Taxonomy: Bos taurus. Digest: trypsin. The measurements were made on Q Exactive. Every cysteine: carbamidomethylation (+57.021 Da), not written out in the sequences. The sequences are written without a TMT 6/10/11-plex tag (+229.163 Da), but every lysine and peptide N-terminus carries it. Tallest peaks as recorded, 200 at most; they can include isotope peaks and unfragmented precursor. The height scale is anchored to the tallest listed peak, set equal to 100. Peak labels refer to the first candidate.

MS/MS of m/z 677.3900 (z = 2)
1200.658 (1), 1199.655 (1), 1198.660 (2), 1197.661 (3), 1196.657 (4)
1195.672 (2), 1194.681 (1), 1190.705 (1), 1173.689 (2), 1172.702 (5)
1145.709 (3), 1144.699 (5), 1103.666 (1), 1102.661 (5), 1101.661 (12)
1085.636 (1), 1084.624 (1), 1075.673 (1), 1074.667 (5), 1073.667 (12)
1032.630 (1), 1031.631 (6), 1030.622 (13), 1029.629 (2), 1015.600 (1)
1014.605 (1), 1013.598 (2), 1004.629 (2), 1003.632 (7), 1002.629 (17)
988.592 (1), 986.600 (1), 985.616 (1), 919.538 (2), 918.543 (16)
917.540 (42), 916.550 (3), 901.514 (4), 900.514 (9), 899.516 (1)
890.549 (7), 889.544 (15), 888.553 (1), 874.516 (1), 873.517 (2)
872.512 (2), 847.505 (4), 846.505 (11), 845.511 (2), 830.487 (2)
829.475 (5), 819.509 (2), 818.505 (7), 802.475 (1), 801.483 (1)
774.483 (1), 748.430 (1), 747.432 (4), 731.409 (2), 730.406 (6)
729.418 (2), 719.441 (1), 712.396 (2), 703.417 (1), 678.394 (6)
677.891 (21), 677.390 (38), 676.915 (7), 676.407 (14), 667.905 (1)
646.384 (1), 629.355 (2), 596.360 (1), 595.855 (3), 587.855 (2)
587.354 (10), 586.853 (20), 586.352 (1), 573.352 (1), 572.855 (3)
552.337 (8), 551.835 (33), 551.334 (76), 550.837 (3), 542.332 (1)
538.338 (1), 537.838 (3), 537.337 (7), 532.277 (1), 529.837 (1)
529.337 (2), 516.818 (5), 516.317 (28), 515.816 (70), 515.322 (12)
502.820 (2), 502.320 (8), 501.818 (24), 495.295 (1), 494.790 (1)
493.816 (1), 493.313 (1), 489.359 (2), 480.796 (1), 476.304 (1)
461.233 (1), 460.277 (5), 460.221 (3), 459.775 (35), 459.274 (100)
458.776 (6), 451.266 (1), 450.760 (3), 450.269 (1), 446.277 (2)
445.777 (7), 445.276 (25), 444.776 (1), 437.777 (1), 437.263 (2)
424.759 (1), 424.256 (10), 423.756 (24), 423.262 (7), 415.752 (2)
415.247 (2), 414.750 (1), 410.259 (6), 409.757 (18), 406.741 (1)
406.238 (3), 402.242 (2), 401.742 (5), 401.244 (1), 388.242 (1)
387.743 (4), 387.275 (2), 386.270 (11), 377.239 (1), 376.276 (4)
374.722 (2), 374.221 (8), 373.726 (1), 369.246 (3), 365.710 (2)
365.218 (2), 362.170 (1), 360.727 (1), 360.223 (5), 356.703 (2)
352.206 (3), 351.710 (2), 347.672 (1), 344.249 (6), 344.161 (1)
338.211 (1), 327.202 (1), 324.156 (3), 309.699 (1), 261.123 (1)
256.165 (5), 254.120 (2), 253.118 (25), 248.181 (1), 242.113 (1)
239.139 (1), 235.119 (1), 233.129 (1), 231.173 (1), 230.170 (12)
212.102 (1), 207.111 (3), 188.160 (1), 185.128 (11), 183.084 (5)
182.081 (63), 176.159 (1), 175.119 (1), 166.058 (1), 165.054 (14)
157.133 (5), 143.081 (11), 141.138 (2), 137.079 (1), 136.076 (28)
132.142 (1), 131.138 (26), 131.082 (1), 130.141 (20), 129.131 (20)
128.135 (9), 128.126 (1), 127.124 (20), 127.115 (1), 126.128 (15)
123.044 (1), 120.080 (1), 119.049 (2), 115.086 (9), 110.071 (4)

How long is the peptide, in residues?
Its length is 10 residues.

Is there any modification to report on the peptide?
No, none.

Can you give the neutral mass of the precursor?
The neutral mass is 1352.765 Da, from (m/z − 1.00728) × 2.

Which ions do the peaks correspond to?
182.081	y1+ +Y
253.118	y2+ +A
324.156	y3+ +A
386.270	b1+ +R
646.384	b3+ +PY
747.432	b4+ +T
846.505	b5+ +V
423.756	b5++
917.540	b6+ +A
459.274	b6++
1030.622	b7+ +I
515.816	b7++
1101.661	b8+ +A
551.334	b8++
1172.702	b9+ +A
586.853	b9++
629.355	b3-NH3+
729.418	b4-H2O+
730.406	b4-NH3+
829.475	b5-NH3+
414.750	b5-H2O++
900.514	b6-NH3+
450.269	b6-H2O++
450.760	b6-NH3++
1013.598	b7-NH3+
542.332	b8-H2O++
719.441	a4+
818.505	a5+
889.544	a6+
1002.629	a7+
1073.667	a8+
1144.699	a9+
677.390	precursor++
115.086	int(AA-CO)
143.081	int(AA)
157.133	int(AI-CO)
185.128	int(AI)
233.129	int(PY-CO)
256.165	int(AIA)
261.123	int(PY)
327.202	int(AIAA)
344.161	int(PYT-H2O)
362.170	int(PYT)
532.277	int(PYTVA)
136.076	imm. Y
230.170	intact tag
126.128	tag reporter
127.124	tag reporter
128.126	tag reporter
128.135	tag reporter
129.131	tag reporter
130.141	tag reporter
131.138	tag reporter
132.142	tag reporter 13C
137.079	imm. Y 13C
183.084	y1+ 13C
231.173	intact tag 13C
254.120	y2+ 13C
387.275	b1+ 13C
424.256	b5++ 13C
424.759	b5++ 13C2
451.266	b6-NH3++ 13C
459.775	b6++ 13C
460.277	b6++ 13C2
516.317	b7++ 13C
516.818	b7++ 13C2
551.835	b8++ 13C
552.337	b8++ 13C2
587.354	b9++ 13C
587.855	b9++ 13C2
677.891	precursor++ 13C
678.394	precursor++ 13C2
731.409	b4-NH3+ 13C
748.430	b4+ 13C
819.509	a5+ 13C
847.505	b5+ 13C
890.549	a6+ 13C
901.514	b6-NH3+ 13C
918.543	b6+ 13C
1003.632	a7+ 13C
1004.629	a7+ 13C2
1014.605	b7-NH3+ 13C
1015.600	b7-NH3+ 13C2
1031.631	b7+ 13C
1032.630	b7+ 13C2
1074.667	a8+ 13C
1075.673	a8+ 13C2
1102.661	b8+ 13C
1103.666	b8+ 13C2
1145.709	a9+ 13C

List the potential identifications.
  RPYTVAIAAY (0.99)

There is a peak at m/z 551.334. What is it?
At m/z 551.334: b8++, corresponding to the first 8 residues (RPYTVAIA), charge 2+.

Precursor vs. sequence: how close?
The error is -0.1 ppm, given a calculated m/z of 677.3900.

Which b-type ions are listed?
b1, b3, b4, b5, b6, b7, b8 and b9.